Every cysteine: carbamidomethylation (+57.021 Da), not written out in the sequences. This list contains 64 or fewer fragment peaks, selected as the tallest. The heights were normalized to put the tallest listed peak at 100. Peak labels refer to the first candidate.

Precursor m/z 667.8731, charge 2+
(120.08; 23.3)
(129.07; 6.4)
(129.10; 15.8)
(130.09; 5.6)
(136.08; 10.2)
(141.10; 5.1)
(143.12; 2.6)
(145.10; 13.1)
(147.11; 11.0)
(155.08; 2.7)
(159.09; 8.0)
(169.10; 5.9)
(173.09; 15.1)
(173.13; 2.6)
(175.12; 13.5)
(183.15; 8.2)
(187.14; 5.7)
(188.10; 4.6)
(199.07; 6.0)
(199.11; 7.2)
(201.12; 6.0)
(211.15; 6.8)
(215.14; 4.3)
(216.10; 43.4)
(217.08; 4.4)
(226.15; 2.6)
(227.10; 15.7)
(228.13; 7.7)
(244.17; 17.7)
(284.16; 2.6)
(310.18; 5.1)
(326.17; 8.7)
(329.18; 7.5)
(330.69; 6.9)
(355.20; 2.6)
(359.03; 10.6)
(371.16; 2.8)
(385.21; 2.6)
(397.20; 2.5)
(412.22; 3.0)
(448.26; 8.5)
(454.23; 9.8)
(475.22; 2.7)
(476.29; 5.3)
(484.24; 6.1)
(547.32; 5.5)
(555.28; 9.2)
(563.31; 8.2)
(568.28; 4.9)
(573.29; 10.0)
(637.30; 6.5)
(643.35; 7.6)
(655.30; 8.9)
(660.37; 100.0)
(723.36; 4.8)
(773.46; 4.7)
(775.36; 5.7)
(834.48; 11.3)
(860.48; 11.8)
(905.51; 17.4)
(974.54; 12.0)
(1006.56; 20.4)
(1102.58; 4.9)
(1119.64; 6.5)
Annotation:
y1 +K 147.11
y2 +P 244.17
y4 +GF 448.26
y5 +V 547.32
y8 +SSI 834.48
y9 +A 905.51
y10 +T 1006.56
y11 +L 1119.64
b2 +TN 216.10
b3 +L 329.18
y1-H2O 129.10
y1-NH3 130.09
y2-H2O 226.15
b2-NH3 199.07
b4-H2O 412.22
b5-NH3 484.24
a2 188.10
Imm-F 120.08
Candidate sequences:
  TNLTASSIVGFPK [99%]
Error: +5.6 ppm; Explained intensity: 34%; Backbone bonds with an ion: 8 of 12; Observed mass: 1333.732 Da; Order taken from the database: T1-N2, S6-I8, G10-F11

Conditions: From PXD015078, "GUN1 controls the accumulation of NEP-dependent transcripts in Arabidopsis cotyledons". Sample origin: Arabidopsis thaliana. Recorded for this sample: strain: Col-0; genotype: wild type; material: seedlings (cotyledons); treatment: none (no lincomycin); time: 6 days after sowing; extract: soluble protein fraction. For digestion, trypsin was used. Instrument | Q Exactive.